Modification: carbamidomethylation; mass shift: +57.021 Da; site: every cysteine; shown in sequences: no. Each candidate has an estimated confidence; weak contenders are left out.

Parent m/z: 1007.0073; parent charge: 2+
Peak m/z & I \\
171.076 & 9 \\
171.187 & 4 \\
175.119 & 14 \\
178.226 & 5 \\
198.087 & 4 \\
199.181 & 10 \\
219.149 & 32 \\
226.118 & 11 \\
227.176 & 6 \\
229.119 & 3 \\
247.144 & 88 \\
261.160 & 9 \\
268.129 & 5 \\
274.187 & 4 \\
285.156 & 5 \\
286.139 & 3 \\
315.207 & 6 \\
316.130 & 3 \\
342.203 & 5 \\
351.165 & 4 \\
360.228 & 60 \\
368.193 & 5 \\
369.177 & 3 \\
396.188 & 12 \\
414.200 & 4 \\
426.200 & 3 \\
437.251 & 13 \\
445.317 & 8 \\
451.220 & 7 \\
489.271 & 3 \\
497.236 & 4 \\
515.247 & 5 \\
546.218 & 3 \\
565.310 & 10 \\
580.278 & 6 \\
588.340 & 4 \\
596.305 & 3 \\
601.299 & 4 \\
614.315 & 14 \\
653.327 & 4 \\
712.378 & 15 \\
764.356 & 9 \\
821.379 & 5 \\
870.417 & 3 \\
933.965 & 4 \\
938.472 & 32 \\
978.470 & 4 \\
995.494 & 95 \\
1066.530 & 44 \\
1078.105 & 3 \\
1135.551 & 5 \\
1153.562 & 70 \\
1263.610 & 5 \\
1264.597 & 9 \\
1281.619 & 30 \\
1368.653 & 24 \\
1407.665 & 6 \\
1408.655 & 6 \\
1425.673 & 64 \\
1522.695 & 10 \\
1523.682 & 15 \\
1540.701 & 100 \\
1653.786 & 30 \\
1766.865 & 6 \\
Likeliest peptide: VFLIDGSQSAGPEFQYVR (0.99)
Modifications: none
Formula: C92H137N23O28
Precursor mass error: -0.1 ppm
Matched intensity: 86%
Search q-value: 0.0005
From protein: Collagen alpha-3(VI) chain (COL6A3, P12111)
Species: Homo sapiens
Order not shown by the fragments: V1-F2, P12-E13
Fragment matches:
ion	m/z
y14	1540.70
y8	995.49
b2	247.14
y10	1153.56
y13	1425.67
b3	360.23
y9	1066.53
a2	219.15
y7	938.47
y11	1281.62
y15	1653.79
y12	1368.65
y5	712.38
y14-17	1523.68
y1	175.12
y3	437.25
int AGP	226.12
int LI-28	199.18
y4	565.31
y14-18	1522.70
int FL	261.16
int PEFQYV	764.36
y11-17	1264.60
y13-17	1408.66
y13-18	1407.67
y16	1766.87
int LI	227.18
int LID	342.20
y10-18	1135.55
y11-18	1263.61
y2	274.19
y8-17	978.47
b5	588.34
int FLID	489.27
int IDG	286.14
int ID	229.12

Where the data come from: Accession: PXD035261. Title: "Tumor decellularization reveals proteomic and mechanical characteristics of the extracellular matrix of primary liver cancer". The sample comes from Homo sapiens. Protein digestion was performed with trypsin. For these measurements the instrument was Orbitrap Fusion Lumos and fragmentation was done by HCD.